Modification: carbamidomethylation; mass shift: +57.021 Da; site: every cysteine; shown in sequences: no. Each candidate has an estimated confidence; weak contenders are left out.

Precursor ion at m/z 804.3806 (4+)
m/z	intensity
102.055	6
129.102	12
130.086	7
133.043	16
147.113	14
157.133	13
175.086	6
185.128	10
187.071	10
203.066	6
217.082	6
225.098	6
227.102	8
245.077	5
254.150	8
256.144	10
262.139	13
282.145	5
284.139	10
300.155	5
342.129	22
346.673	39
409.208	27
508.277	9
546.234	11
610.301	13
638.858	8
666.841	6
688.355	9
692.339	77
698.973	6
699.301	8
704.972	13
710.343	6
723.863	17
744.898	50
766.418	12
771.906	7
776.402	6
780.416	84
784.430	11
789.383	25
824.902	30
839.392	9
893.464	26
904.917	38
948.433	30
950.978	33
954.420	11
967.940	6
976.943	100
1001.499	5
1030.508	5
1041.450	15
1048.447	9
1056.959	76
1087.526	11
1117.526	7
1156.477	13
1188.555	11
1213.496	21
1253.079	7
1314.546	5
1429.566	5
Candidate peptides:
1. AITQGNKAPARPAPDAPEDTGDSDEW(+15.99)VFDK (probable, 90%)
Formula: C138H208N38O51
Calculated monoisotopic mass: 3213.4851 Da
Matched intensity: 57%
Organism: Homo sapiens
Measured neutral mass: 3213.493 Da
Order not shown by the fragments: A1-I2, T3-A8, P9-A13, P14-D15, P17-E18
Annotation: 780.416 is b16++, 692.339 is y5-H2O+, 744.898 is b15++, 346.673 is y5-H2O++, 950.978 is b19++, 409.208 is y3+, 893.464 is b18++, 342.129 is int PED, 1213.496 is y10+, 1041.450 is y8+, 147.113 is y1+, 157.133 is a2+, 262.139 is y2+, 1156.477 is y9+, 766.418 is b8-H2O+, 129.102 is y1-H2O+, 1188.555 is b24++, 1087.526 is b22++, 954.420 is y7+, 784.430 is b8+, 187.071 is int DA, 185.128 is b2+, 508.277 is y4+, 839.392 is y6+, 227.102 is int PE, 638.858 is b13++, 771.906 is b16-NH3++, 130.086 is y1-NH3+, 1253.079 is b25++, 217.082 is int DT, 203.066 is int DS, 102.055 is imm E, 710.343 is y5+, 1001.499 is b20++, 1429.566 is y12+, 245.077 is int ED, 1314.546 is y11+

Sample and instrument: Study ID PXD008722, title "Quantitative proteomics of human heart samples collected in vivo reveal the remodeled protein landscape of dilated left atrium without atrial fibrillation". The sample derives from Homo sapiens. Tissue homogenized, TCA precipitated, reduced/alkylated, Lys-C/trypsin in-solution digest, C18 SepPak desalting, high-pH reversed-phase prefractionation into 12 fractions; nano-LC C18 1 h gradient, Q Exactive HF, positive ESI, data-dependent Top12 HCD. Conditions of this sample: material: right atrium biopsy; clinical group: mitral valve regurgitation; fraction: 5. The peptides result from digestion with trypsin. Fragmentation by HCD.